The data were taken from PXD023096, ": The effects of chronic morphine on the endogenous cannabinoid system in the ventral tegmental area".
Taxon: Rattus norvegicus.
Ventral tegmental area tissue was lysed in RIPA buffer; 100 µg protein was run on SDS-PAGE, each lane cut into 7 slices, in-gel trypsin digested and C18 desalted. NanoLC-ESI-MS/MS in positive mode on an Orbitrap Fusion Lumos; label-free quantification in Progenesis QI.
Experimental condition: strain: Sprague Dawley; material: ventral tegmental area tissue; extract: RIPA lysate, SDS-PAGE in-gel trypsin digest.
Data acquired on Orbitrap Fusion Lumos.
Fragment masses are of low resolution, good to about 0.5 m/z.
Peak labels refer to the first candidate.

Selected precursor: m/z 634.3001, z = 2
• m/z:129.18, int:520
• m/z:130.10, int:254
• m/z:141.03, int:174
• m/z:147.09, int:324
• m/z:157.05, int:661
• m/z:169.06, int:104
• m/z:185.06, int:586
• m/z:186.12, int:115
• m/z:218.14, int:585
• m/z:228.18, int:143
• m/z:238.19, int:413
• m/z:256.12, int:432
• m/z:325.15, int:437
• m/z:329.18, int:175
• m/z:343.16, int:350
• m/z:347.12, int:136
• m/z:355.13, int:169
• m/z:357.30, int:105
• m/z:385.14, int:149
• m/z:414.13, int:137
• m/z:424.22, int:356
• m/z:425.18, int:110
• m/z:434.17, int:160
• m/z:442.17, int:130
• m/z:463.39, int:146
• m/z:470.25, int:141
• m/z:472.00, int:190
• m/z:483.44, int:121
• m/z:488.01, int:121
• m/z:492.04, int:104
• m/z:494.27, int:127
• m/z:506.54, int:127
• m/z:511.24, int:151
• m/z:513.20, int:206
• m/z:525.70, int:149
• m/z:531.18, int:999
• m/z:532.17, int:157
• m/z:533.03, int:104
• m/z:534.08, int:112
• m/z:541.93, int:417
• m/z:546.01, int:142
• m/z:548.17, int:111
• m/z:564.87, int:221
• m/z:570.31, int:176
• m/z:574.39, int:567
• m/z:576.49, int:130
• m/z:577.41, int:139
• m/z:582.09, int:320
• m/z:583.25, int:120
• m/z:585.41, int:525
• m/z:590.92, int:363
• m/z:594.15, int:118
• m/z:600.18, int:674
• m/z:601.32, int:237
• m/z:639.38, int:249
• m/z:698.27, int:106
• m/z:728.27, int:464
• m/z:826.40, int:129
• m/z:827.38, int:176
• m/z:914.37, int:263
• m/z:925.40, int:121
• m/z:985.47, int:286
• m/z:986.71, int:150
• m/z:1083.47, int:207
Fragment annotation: 147.09 y1, 218.14 y2, 347.12 y3, 434.17 y4, 531.18 y5, 698.27 y6, 826.40 y7, 925.40 y8, 463.39 y8²⁺, 1083.47 y10, 590.92 y11²⁺, 185.06 b2, 256.12 b3, 343.16 b4, 442.17 b5, 570.31 b6, 129.18 y1-H2O, 329.18 y3-H2O, 513.20 y5-H2O, 600.18 y6-H3PO4, 827.38 y8-H3PO4, 985.47 y10-H3PO4, 541.93 y11-H3PO4²⁺, 238.19 b3-H2O, 325.15 b4-H2O, 424.22 b5-H2O, 639.38 b7-H3PO4, 157.05 a2, 228.18 a3, 585.41 prec-H3PO4²⁺, 425.18 b5-H2O iso1, 532.17 y5 iso1, 601.32 y6-H3PO4 iso1
Proposed sequence: SPASVKS[Phospho]PSEAK (very high)
PTMs: phosphorylation on S7 | Molecular formula: C50H87N14O22P | Calculated mass: 1266.5857 Da | Precursor mass error: -0.0 ppm | Bond coverage: 11 of 11 | Order not fixed by the main ion series: none